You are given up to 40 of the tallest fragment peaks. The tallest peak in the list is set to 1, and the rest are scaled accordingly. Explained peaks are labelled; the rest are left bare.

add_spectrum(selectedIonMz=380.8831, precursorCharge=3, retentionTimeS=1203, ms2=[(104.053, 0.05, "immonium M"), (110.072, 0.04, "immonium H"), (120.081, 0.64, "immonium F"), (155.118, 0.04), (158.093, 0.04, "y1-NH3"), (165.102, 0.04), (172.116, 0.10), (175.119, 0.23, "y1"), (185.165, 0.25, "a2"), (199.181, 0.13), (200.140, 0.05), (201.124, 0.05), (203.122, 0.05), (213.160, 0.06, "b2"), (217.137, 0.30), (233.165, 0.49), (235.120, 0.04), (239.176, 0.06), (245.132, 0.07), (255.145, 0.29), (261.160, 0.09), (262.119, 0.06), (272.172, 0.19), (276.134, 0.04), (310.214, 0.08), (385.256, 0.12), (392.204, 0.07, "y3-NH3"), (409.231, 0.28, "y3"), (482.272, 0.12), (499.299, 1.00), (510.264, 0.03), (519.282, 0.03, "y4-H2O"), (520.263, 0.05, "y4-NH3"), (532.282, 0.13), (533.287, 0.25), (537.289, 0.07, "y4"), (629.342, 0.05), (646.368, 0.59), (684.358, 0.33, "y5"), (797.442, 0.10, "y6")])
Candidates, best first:
* LVMIFQPHR [high]
Modified residues: none | Monoisotopic mass: 1139.6274 Da | Backbone bonds with an ion: 6 of 8 | Source protein: UDP-N-acetylmuramate--L-alanine ligase (murC, Q9KPG8) | Protein positions: 373-381 | Protein's organism: Vibrio cholerae | Measured neutral mass: 1139.627 Da | Order not fixed by the main ion series: L1-V2, P7-H8

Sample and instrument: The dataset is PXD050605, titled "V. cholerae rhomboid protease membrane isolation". In terms of species, the sample is from Vibrio cholerae O1 biovar El Tor str. N16961. Sample details: strain: N16961; material: membrane fraction; fraction: gel band 10. Digestion enzyme: trypsin. Instrument = Orbitrap Fusion Lumos.